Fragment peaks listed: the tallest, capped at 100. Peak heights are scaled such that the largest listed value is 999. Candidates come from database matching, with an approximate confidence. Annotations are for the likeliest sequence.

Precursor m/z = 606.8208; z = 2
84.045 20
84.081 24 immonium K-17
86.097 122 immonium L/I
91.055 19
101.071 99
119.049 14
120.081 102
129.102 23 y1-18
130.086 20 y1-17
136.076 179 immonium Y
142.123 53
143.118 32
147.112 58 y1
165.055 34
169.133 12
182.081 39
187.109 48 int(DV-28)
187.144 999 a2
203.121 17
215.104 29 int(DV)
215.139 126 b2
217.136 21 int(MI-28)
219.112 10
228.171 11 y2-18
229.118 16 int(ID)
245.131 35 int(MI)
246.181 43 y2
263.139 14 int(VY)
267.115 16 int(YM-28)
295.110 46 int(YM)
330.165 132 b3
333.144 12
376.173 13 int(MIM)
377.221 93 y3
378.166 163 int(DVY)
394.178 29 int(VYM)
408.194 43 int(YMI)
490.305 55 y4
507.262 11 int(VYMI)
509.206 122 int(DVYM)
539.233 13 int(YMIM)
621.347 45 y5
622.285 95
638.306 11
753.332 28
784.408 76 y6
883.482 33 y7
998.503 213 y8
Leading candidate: TIDVYMIMVK (0.99)
PTMs: none; Theoretical neutral mass: 1211.6294 Da; Share of listed intensity explained: 83%; Neutral mass: 1211.627 Da; Residues whose order the peaks leave open: T1-I2

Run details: Taxonomy: Homo sapiens. The sample: material: cells; genotype: EGFR Y998A; extract: EGFR immunoprecipitate; method: AP-MS, Q Exactive. These are HCD spectra.